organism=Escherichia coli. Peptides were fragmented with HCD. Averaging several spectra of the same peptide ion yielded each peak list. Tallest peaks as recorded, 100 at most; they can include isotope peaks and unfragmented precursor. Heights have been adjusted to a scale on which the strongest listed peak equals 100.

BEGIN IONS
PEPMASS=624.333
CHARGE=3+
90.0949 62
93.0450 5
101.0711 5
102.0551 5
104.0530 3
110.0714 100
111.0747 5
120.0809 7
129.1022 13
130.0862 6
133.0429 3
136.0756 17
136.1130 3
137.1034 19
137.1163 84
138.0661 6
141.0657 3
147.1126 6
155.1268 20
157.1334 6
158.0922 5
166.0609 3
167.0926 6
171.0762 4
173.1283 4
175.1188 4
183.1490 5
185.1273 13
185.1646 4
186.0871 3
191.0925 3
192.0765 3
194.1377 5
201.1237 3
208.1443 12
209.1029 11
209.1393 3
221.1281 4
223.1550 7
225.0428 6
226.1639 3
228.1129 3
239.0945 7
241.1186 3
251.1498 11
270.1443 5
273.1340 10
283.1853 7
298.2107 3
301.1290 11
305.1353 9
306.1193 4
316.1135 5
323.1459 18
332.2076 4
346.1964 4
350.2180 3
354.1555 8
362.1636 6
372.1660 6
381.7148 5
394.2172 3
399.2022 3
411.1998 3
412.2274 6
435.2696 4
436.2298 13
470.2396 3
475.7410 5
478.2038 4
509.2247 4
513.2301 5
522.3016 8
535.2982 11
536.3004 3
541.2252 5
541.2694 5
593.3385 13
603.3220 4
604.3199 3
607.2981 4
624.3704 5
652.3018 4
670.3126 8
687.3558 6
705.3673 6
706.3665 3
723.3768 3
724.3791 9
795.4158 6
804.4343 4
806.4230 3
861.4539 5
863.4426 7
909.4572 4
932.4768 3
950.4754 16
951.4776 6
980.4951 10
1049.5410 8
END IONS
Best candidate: NAHLVSTVVSGK(+8)EEEGAK(+8) [99%]
Mods: a heavy SILAC label on K12 and a heavy SILAC label on K18
Chemical formula: C66[13C]12H131N19[15N]4O29
Calculated monoisotopic mass: 1869.9767 Da
Bond coverage: 15 of 17
Residues the ladder does not order: N1-A2, S6-T7
Annotation: 102.0551 -> Imm-E, 110.0714 -> Imm-H, 111.0747 -> Imm-H 13C, 137.1163 -> y1-H2O, 155.1268 -> y1, 158.0922 -> a2, 186.0871 -> b2, 209.1393 -> y2-NH3, 226.1639 -> y2, 283.1853 -> y3, 305.1353 -> b3-H2O, 306.1193 -> b3-NH3, 316.1135 -> int(EEG), 323.1459 -> b3, 350.2180 -> int(HLV), 394.2172 -> y4-H2O, 412.2274 -> y4, 436.2298 -> b4, 475.7410 -> y9++, 535.2982 -> b5, 536.3004 -> b5 13C, 541.2694 -> y5, 652.3018 -> y6-H2O, 670.3126 -> y6, 705.3673 -> b7-H2O, 706.3665 -> b7-H2O 13C, 723.3768 -> b7, 804.4343 -> b8-H2O, 806.4230 -> y7, 863.4426 -> y8, 950.4754 -> y9, 951.4776 -> y9 13C, 1049.5410 -> y10